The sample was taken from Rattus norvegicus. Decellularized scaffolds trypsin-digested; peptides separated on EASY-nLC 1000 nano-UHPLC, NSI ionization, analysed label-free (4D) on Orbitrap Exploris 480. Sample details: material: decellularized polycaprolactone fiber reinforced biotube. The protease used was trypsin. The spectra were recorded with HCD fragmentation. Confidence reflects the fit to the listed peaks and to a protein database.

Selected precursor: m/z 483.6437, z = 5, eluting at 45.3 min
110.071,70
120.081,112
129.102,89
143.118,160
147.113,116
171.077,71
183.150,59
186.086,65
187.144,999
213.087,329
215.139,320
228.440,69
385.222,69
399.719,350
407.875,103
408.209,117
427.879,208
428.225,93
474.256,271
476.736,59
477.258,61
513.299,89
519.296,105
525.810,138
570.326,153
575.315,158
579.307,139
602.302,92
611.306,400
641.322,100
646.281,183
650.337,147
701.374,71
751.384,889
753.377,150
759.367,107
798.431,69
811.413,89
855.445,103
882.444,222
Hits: {"GGAEVHIFAPDVPQM[Oxidation]HVIDHTK": 0.90}
Chemical formula: C107H164N30O32S; Precursor error: -1.1 ppm; Cleavages seen: 6 of 21; Neutral mass: 2413.182 Da; Residues whose order the peaks leave open: G1-A3, E4-F8, P10-V12, P13-D19, H20-T21
Ion assignments: {"147.113": "y1", "385.222": "y3", "611.306": "y10++", "407.875": "y10+++", "186.086": "b3", "811.413": "b8", "882.444": "b9", "129.102": "y1-H2O", "579.307": "y10-CH4SO++", "602.302": "y10-H2O++", "110.071": "imm(H)", "120.081": "imm(F)", "408.209": "y10+++ isotope"}